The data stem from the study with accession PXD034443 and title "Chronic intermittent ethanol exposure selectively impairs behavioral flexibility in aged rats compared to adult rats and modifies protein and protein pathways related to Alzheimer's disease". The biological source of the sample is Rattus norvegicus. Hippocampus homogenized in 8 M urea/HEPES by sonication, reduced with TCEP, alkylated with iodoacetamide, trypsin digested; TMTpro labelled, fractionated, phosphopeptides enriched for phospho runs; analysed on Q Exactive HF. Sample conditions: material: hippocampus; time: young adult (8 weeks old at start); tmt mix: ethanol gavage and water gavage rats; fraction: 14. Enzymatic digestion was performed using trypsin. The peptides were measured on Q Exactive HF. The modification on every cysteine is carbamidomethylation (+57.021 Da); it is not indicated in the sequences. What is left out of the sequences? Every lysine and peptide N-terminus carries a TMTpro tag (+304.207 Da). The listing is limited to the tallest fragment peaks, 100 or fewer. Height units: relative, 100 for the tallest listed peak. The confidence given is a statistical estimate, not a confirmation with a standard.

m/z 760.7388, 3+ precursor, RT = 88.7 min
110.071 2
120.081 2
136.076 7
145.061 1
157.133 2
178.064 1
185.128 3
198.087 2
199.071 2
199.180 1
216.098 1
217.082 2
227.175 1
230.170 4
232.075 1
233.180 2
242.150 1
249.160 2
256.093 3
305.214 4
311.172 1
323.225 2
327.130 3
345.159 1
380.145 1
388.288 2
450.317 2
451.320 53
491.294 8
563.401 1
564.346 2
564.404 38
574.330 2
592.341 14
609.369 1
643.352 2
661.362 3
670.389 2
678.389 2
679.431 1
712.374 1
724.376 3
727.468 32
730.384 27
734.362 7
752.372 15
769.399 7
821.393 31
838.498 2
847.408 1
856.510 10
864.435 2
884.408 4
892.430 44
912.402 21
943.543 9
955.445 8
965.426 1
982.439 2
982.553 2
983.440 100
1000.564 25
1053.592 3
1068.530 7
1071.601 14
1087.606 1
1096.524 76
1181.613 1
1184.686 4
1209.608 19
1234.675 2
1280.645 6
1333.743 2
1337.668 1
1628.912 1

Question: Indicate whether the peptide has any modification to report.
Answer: None.

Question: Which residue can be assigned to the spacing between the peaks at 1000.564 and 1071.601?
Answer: Delta = 71.037; match: alanine (A) (residue mass 71.037).

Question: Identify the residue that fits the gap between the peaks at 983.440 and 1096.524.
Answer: The gap equals 113.084 and corresponds to leucine or isoleucine (L/I), which has a residue mass of 113.084.

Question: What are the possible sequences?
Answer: WTCCALLAGSEYLK [very strong]

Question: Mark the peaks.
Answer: {"immonium Y": 136.076, "internal GS": 145.061, "internal AL-CO": 157.133, "internal AL": 185.128, "internal AGS-H2O": 198.087, "internal SE-H2O": 199.071, "internal LL-CO": 199.180, "internal AGS": 216.098, "internal SE": 217.082, "internal LL": 227.175, "internal CA": 232.075, "internal LAG": 242.150, "cleaved tag": 305.214, "internal CAL": 345.159, "internal SEY": 380.145, "y_1": 451.320, "b_1": 491.294, "a_2": 564.346, "y_2": 564.404, "b_2-H2O": 574.330, "b_2": 592.341, "a_3": 724.376, "y_3": 727.468, "b_3-H2O": 734.362, "b_3": 752.372, "y_4-H2O": 838.498, "y_4": 856.510, "a_4": 884.408, "b_4": 912.402, "y_5": 943.543, "a_5": 955.445, "b_5-H2O": 965.426, "y_6-H2O": 982.553, "b_5": 983.440, "y_6": 1000.564, "y_7-H2O": 1053.592, "a_6": 1068.530, "y_7": 1071.601, "b_6": 1096.524, "a_7": 1181.613, "y_8": 1184.686, "b_7": 1209.608, "b_8": 1280.645, "b_9": 1337.668}